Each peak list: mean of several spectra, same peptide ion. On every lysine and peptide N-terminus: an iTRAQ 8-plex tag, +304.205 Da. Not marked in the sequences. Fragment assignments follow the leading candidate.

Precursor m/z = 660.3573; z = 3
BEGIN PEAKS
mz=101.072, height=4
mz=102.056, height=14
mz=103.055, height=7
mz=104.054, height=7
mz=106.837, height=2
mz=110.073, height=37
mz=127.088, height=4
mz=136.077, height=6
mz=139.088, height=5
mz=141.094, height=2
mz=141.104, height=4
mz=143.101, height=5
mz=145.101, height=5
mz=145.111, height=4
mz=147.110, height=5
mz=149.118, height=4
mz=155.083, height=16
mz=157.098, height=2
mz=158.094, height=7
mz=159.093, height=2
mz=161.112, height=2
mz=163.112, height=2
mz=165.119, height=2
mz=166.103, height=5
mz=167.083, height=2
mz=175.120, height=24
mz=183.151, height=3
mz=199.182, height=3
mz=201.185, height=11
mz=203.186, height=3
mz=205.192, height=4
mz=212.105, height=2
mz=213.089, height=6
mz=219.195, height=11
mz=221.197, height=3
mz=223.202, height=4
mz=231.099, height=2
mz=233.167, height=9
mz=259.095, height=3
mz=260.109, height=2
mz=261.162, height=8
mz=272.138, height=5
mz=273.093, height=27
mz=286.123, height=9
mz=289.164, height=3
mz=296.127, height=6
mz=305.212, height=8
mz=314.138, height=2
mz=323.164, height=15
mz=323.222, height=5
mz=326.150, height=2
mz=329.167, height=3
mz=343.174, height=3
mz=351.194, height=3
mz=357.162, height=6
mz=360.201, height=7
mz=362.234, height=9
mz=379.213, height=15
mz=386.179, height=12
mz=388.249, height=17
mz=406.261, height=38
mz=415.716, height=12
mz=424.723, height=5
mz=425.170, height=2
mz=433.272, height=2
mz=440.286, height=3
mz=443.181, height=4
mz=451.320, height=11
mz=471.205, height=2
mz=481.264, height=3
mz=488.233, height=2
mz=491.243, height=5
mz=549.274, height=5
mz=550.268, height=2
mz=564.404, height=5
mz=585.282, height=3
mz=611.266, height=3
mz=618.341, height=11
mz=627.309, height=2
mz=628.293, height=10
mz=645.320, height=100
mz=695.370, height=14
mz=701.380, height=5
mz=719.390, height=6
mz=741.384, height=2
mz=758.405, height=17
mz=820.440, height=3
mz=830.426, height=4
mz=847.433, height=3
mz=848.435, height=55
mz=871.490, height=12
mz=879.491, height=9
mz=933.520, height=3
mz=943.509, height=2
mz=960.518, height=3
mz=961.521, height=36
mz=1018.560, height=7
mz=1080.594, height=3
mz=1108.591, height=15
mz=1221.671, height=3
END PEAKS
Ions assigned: y1 (175.120); y2 (289.164); y3 (360.201); y4 (491.243); y6 (645.320); y6^2 (323.164); y7 (758.405); y8 (871.490); y9 (1018.560); b1 (406.261); b3 (618.341); b4 (719.390); b5 (848.435); b6 (961.521); b7 (1108.591); b8 (1221.671); y1-17 (158.094); y2-17 (272.138); y3-17 (343.174); y6-17 (628.293); y7-17 (741.384); b4-18 (701.380); b5-18 (830.426); b6-18 (943.509); a5 (820.440); a6 (933.520); a7 (1080.594); int PG-28 (127.088); int PG (155.083); int PD (213.089); int TE (231.099); int LF-28 (233.167); int GMA (260.109); int LF (261.162); int PGM (286.123); int PDT-18 (296.127); int PDT (314.138); int PGMA (357.162); int PDTE (443.181); int PGMAN (471.205); Imm-E (102.056); Imm-M (104.054); cleaved tag (305.212)
Top candidate: TPDTELFLLPGMANR
Posterior probability: 0.99
PTMs: only the fixed ones | Molecular formula: C81[13C]7H143N22[15N]O26S | Calculated mass: 1978.0501 Da | Protein: Uncharacterized protein YjgR (yjgR, P39342)

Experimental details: The sample originates from Escherichia coli. Fragmentation | HCD.